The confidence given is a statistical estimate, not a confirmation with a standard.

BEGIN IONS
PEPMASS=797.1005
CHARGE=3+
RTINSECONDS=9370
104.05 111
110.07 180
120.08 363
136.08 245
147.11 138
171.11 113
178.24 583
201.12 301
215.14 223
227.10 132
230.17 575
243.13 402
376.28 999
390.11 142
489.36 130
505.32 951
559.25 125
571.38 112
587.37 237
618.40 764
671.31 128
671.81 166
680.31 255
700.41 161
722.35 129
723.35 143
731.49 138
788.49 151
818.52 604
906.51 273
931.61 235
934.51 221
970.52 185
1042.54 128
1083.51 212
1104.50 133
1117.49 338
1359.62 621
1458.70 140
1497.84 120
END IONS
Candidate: IETELRDIC(+57.02)NDVLSLLEK(+229.16), 0.99
Calculated monoisotopic mass: 2388.2773 Da; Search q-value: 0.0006
Fragment matches: 376.28 = y1, 505.32 = y2, 618.40 = y3, 731.49 = y4, 818.52 = y5, 931.61 = y6, 243.13 = b2, 970.52 = b8, 1359.62 = b11, 680.31 = b11^2+, 1458.70 = b12, 671.31 = b11-H2O^2+, 215.14 = a2, 201.12 = internal-LS, 390.11 = internal-C(+57.02)ND, 230.17 = intact tag, 671.81 = b11-H2O^2+ 13C

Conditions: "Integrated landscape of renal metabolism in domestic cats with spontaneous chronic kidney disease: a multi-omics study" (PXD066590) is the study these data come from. Source organism: Felis catus. The proteins had been digested by trypsin. MS used: Orbitrap Fusion Lumos.